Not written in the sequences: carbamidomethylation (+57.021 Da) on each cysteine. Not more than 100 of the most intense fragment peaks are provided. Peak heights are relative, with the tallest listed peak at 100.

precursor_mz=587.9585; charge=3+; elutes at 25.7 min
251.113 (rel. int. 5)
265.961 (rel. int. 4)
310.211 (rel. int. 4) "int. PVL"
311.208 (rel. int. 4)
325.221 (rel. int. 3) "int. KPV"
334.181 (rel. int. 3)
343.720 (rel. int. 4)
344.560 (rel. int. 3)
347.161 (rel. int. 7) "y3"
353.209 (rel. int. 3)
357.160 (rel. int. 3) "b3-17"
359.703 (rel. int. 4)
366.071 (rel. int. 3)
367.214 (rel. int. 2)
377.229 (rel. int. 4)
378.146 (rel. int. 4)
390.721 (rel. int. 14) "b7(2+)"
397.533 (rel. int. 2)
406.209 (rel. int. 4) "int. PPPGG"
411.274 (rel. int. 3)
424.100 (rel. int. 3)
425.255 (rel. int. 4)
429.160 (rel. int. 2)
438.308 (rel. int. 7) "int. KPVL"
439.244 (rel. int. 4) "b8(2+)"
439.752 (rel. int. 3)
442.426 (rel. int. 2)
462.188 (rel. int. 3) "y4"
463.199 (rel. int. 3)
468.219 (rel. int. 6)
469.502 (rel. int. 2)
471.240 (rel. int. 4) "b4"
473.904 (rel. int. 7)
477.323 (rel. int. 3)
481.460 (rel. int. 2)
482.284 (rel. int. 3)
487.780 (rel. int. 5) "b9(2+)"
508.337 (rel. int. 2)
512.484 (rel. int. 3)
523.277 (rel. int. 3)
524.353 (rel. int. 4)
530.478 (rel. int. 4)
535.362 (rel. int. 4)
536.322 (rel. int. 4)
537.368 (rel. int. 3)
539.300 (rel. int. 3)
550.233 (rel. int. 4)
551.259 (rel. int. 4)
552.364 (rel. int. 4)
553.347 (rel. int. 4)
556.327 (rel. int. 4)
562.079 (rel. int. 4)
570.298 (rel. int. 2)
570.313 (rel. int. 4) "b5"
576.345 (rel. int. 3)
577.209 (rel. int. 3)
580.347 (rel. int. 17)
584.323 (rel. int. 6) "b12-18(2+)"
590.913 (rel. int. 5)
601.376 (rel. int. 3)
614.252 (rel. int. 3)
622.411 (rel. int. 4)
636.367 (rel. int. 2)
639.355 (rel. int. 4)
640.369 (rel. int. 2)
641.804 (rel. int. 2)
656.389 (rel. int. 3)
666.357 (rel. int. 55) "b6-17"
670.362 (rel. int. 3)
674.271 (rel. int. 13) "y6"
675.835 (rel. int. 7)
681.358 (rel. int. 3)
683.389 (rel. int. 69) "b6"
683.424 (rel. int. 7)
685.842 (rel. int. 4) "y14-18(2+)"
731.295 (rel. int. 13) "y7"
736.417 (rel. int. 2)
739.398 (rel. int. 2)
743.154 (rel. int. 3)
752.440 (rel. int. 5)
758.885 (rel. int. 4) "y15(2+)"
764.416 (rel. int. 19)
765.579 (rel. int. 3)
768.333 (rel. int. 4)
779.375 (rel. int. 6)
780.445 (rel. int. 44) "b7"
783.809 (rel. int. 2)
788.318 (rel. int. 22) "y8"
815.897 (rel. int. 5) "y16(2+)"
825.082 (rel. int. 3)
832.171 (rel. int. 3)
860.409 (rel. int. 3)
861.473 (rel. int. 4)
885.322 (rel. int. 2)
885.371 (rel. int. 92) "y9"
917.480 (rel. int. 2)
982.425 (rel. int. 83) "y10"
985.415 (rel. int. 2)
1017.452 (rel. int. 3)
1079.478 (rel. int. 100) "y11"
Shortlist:
- MNKPVLPPPGGPDDGDR [0.99]
Mods: none
Molecular formula: C75H120N22O25S
Calculated monoisotopic mass: 1760.8516 Da
Mass error: +1.2 ppm
Matched intensity: 67%
Bonds covered: 12 of 16
Protein match: DNA topoisomerase 4 subunit A (parC, O54478)
Location: 1-17
Precursor neutral mass: 1760.854 Da
Residues the ladder does not order: K3-P4, P12-D13, G15-R17

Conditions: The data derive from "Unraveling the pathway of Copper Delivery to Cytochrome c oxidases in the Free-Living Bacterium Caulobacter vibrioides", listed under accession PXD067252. In terms of species, the sample is from Caulobacter vibrioides NA1000. Experimental condition: strain: NA1000; material: whole cells. Digestion was done with trypsin. Instrument | timsTOF Pro.